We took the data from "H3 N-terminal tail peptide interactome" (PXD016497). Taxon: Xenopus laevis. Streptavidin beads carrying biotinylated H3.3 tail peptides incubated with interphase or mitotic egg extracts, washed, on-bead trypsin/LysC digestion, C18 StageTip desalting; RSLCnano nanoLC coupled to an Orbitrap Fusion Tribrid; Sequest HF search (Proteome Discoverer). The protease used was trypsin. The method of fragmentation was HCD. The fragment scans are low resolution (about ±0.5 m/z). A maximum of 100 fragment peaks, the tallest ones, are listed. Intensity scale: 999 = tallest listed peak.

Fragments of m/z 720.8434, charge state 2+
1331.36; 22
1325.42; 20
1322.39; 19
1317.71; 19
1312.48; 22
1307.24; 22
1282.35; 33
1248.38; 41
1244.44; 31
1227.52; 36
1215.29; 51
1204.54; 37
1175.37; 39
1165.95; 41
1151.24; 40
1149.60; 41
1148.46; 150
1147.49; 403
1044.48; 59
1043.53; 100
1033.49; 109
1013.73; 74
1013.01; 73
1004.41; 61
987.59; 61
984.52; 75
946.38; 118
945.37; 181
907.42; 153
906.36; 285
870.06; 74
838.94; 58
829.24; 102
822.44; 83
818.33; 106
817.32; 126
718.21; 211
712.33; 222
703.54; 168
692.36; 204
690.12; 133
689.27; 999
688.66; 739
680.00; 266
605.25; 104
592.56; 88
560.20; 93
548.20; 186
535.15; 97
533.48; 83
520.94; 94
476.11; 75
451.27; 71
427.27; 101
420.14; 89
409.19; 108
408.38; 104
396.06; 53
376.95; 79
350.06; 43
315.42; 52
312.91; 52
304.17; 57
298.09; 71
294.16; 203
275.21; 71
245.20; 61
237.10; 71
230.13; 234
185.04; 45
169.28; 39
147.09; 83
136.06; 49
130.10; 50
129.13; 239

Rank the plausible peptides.
- RFEDAVVQSDM[+15.9949]K | confident

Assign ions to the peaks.
129.13 [a1 or y1-H2O], 147.09 [y1], 294.16 [y2], 304.17 [b2], 409.19 [y3], 548.20 [b4], 718.21 [b6], 817.32 [b7], 822.44 [y7], 945.37 [b8], 946.38 [b8 isotope], 1004.41 [a9], 1147.49 [b10], 1148.46 [b10 isotope]

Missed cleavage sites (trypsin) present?
The number of missed sites is 1: after R1.